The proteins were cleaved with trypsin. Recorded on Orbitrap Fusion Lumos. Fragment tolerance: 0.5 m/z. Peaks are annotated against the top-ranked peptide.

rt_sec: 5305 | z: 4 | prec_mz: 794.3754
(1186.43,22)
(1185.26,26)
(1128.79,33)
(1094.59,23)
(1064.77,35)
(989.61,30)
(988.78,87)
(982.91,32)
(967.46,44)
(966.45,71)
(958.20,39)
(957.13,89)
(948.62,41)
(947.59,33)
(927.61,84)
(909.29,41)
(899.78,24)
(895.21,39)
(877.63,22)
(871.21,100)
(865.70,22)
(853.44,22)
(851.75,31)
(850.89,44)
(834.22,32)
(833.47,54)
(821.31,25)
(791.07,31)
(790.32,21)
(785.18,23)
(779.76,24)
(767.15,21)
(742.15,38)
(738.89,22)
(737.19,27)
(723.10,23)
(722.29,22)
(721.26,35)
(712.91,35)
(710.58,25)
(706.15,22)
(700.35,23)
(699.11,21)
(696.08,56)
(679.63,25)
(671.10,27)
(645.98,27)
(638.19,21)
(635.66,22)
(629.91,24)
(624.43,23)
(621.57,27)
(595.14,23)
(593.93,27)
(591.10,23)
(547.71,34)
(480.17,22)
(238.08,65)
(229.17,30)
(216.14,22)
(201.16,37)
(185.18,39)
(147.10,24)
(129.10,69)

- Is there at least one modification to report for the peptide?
  Yes, the following: phosphorylation on S3.

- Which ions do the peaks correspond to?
  129.10 = y1-H2O, 147.10 = y1, 201.16 = a2, 229.17 = b2, 480.17 = y4, 547.71 = y10²⁺, 621.57 = y11²⁺, 737.19 = y6 or b19³⁺, 821.31 = b8-H3PO4, 833.47 = y22³⁺, 850.89 = y15²⁺, 871.21 = y23³⁺, 909.29 = y8, 957.13 = y17²⁺, 966.45 = y9, 982.91 = y26³⁺, 1064.77 = y19²⁺, 1094.59 = y10, 1128.79 = y20²⁺, 1185.26 = y21²⁺

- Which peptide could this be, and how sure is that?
  LDS(ph)PALELQSKPDKSDEFKGGDEQGFEK - confident